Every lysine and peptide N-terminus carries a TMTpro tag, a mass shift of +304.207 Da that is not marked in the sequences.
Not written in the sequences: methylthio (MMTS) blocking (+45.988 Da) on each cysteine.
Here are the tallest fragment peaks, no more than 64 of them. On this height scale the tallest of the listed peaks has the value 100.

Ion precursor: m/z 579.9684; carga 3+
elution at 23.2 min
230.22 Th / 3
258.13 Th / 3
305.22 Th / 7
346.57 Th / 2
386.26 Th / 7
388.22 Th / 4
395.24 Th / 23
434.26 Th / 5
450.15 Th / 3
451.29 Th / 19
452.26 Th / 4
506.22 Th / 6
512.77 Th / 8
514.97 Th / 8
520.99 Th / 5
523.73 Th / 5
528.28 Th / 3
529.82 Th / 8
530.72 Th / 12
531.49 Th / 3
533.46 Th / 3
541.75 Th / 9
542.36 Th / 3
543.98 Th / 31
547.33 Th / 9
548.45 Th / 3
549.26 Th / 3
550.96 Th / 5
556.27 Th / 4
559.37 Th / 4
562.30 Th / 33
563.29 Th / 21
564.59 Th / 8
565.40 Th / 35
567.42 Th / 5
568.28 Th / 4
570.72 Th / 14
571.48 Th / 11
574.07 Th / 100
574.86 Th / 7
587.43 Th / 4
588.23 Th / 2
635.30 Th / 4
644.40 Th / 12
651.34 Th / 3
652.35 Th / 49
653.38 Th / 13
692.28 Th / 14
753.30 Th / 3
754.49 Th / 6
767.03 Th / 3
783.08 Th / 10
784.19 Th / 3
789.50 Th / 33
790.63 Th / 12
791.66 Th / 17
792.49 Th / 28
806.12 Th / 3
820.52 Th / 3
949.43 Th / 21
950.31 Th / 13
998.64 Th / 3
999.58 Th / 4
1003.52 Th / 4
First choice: EEEQEHSNK
Confidence: near certain, 99%
Not ruled out: none close
Modifications: only the fixed ones
Calculated mass: 1736.8826 Da
Explained intensity: 58%
Cleavages seen: 6 of 8
Protein match: Nucleolar GTP-binding protein 2 (GNL2, Q13823)
Neutral mass: 1736.883 Da
Residues the ladder does not order: E1-E3
Fragment assignments:
y1 451.29
y2 565.40
y3 652.35
y4 789.50
y4++ 395.24
y6++ 523.73
b3 692.28
b4 820.52
b5 949.43
b6++ 543.98
b7++ 587.43
b8++ 644.40
y2-H2O 547.33
y6-H2O++ 514.97
parent-H2O+++ 574.07
y1 M+1 452.26
y2-H2O M+1 548.45
y3 M+1 653.38
y4 M+1 790.63
b5 M+1 950.31

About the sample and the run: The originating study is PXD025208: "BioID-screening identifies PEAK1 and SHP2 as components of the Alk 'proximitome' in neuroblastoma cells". The biological source of the sample is Homo sapiens. Experimental condition: strain: neuroblastoma cell line expressing inducible ALK-BirA*; material: cells; extract: streptavidin pull-down of biotinylated proteins. Enzyme: trypsin. Which instrument and fragmentation? Orbitrap Fusion Lumos and CID. Low-resolution MS/MS; allow 0.5 m/z on fragment masses.